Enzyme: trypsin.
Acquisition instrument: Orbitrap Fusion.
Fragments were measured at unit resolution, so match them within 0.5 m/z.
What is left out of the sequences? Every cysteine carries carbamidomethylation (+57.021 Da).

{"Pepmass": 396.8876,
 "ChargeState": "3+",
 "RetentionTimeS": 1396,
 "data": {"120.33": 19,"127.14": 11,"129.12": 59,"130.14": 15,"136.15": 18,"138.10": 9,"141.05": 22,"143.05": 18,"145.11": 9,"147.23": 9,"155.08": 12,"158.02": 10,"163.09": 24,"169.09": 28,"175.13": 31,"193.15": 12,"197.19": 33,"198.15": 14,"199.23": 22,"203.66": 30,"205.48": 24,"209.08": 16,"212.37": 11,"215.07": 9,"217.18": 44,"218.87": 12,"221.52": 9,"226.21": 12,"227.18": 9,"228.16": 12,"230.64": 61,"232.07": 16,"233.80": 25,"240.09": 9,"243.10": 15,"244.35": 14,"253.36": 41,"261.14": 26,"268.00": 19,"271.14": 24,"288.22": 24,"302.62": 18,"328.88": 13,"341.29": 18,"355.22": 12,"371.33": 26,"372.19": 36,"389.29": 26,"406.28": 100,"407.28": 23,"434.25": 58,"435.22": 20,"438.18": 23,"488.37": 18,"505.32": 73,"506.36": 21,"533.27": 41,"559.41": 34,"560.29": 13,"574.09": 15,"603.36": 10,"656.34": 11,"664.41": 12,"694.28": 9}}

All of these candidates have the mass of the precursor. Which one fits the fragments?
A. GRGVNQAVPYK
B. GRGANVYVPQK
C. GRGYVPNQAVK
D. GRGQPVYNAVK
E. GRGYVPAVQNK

Pick E, GRGYVPAVQNK. Match counts for b and y ions: 9 for A, 7 for B, 11 for C, 4 for D and 13 for E.

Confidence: 0.99
Ion assignments:
y(1)-H2O 129.12
y(1) 147.23
y(2) 261.14
b(3) 271.14
y(6)^2 328.88
y(3) 389.29
b(4) 434.25
b(4) 13C 435.22
y(4) or y(9)^2 488.37
b(5) 533.27
y(5) 559.41
y(5) 13C 560.29
y(6) 656.34